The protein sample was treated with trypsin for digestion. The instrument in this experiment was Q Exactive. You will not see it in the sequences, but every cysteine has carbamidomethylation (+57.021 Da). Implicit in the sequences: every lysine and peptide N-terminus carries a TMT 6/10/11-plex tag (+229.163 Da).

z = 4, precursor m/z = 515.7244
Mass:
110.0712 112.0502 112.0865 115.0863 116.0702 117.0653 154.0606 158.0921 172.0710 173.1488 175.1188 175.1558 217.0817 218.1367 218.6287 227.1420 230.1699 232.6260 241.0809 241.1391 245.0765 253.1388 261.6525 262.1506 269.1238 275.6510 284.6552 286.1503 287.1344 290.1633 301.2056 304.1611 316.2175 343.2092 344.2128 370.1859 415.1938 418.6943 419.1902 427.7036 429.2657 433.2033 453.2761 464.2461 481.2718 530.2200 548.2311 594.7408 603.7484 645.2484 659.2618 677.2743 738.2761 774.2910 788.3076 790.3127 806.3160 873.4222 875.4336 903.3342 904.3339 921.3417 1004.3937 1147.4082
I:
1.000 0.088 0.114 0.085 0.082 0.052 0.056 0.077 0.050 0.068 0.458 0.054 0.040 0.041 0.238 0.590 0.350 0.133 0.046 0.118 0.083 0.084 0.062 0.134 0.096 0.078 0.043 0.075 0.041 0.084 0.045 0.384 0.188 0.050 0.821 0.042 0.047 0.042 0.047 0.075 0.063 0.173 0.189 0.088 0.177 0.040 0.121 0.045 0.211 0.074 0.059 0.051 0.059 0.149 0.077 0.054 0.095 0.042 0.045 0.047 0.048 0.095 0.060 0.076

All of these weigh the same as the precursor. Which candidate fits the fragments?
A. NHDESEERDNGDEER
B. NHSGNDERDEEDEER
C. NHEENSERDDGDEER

Answer: B

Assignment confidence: 99%
Fragment annotation:
imm. H: 110.0712
b1: 344.2128
y1: 175.1188
y2: 304.1611
cleaved tag: 230.1699
y9++: 603.7484
a2: 453.2761
a1: 316.2175
b2: 481.2718
y3: 433.2033
b2-NH3++: 232.6260
y4: 548.2311
b2++: 241.1391
imm. R-NH3: 112.0865
y7: 921.3417
y6: 806.3160
b2-NH3: 464.2461
int. DE: 245.0765
b3-H2O++: 275.6510
y1-NH3: 158.0921
y6-H2O: 788.3076
y2-H2O: 286.1503
b6++: 427.7036
y5-H2O: 659.2618
y12-NH3++: 738.2761
y13++: 790.3127
y5: 677.2743
int. GN: 172.0710
y7-H2O M+1: 904.3339
y7-H2O: 903.3342
b6-NH3++: 419.1902
y3-H2O: 415.1938
y9-H2O++: 594.7408
b3++: 284.6552
b5++: 370.1859
b6-H2O++: 418.6943
y2-NH3: 287.1344
int. DE-CO: 217.0817
y4-H2O: 530.2200